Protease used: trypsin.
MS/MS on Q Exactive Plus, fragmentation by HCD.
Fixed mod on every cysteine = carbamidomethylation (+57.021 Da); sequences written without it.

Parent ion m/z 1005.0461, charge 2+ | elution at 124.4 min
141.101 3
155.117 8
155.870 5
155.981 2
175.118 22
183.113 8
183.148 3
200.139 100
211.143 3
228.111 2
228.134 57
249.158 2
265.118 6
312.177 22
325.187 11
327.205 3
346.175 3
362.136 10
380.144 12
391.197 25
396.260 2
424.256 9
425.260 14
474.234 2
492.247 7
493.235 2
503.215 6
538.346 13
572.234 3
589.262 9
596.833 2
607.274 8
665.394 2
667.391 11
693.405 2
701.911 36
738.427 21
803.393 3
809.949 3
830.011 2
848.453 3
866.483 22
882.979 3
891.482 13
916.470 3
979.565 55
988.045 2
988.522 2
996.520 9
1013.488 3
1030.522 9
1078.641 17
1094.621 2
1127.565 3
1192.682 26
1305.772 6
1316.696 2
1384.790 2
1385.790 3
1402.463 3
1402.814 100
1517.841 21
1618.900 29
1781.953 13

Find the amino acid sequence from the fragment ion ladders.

The precursor m/z of 1005.0461 at charge 2+ translates to a neutral mass of 2008.078 Da.

y ladder from the C-terminus, baseline water + proton = 19.018:
y1 175.118: +156.100 = R
y2 312.177: +137.059 = H
y3 425.260: +113.083 = L/I
y4 538.346: +113.086 = L/I
y5 667.391: +129.045 = E
y6 738.427: +71.036 = A
y7 866.483: +128.056 = Q
y8 979.565: +113.082 = L/I
y9 1078.641: +99.076 = V
y10 1192.682: +114.041 = N
y11 1305.772: +113.090 = L/I
y12 1402.814: +97.042 = P
y13 1517.841: +115.027 = D
y14 1618.900: +101.059 = T
y15 1781.953: +163.053 = Y
MH+ exceeds the last y ion by 227.13, corresponding to maybe A + R, or L/I + N, or Q + V; order not shown

b ladder, read from the N-terminal end, beginning with a proton (1.007):
b2 228.134: +227.127 = maybe A + R, or L/I + N, or Q + V; order not shown
b3 391.197: +163.063 = Y
b4 492.247: +101.050 = T
b5 607.274: +115.027 = D
b ion 1030.522: +423.248 = a stretch of undetermined residues

Partial sequence: [227.127 Da]YTDPLNVLQAELLHR. Read L as L or I.

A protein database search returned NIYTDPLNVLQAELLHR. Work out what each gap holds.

NI weighs 227.127, for the gap of 227.127.
The whole peptide comes to 2008.074 Da, against 2008.078 measured.

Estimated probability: 99%
Fragment ions: [(175.118, "y1"), (183.148, "int(PL-CO)"), (200.139, "a2"), (211.143, "int(PL)"), (228.134, "b2"), (265.118, "int(YT)"), (312.177, "y2"), (325.187, "int(PLN)"), (327.205, "int(LNV)"), (362.136, "int(YTD-H2O)"), (380.144, "int(YTD)"), (391.197, "b3"), (424.256, "int(PLNV)"), (425.260, "y3"), (474.234, "b4-H2O"), (492.247, "b4"), (538.346, "y4"), (589.262, "b5-H2O"), (607.274, "b5"), (665.394, "int(PLNVLQ)"), (667.391, "y5"), (693.405, "y12-NH3 2+"), (701.911, "y12 2+"), (738.427, "y6"), (809.949, "y14 2+"), (866.483, "y7"), (882.979, "y15-NH3 2+"), (891.482, "y15 2+"), (979.565, "y8"), (996.520, "prec-NH3 2+"), (1013.488, "b9-NH3"), (1030.522, "b9"), (1078.641, "y9"), (1192.682, "y10"), (1305.772, "y11"), (1384.790, "y12-H2O"), (1385.790, "y12-NH3"), (1402.814, "y12"), (1517.841, "y13"), (1618.900, "y14"), (1781.953, "y15")]